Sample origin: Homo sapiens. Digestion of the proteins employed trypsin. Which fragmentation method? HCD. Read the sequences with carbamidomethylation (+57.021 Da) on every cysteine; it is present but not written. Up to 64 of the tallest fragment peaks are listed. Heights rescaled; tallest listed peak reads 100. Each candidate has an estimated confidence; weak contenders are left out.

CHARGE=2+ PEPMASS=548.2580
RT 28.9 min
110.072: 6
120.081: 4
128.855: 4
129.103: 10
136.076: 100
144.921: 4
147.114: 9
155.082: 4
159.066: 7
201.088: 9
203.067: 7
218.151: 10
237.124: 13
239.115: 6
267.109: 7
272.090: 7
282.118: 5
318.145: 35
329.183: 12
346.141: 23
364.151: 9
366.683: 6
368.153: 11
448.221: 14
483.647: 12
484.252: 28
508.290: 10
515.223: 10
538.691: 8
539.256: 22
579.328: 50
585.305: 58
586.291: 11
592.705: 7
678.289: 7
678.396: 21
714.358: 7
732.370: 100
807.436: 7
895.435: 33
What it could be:
#1 [Acetyl]-GTYFTHEAK: 0.99
Chemical formula: C50H70N12O16 | Precursor error: -1.7 ppm | Intensity explained: 66% | Cleavages seen: 6 of 8 | Protein: Cell adhesion molecule 1 (CADM1, Q9BY67) | Protein positions: 404-412 | Order not shown by the fragments: G1-T2, H6-E7
Matched peaks:
m/z 732.370: y6
m/z 136.076: imm. Y
m/z 585.305: y5
m/z 895.435: y7
m/z 484.252: y4
m/z 346.141: b3-18
m/z 539.256: parent-18(2+)
m/z 448.221: y7(2+)
m/z 329.183: y3-18
m/z 129.103: y1-18
m/z 218.151: y2
m/z 364.151: b3
m/z 201.088: b2
m/z 147.114: y1
m/z 714.358: y6-18
m/z 267.109: internal HE
m/z 110.072: imm. H
m/z 239.115: internal TH
m/z 120.081: imm. F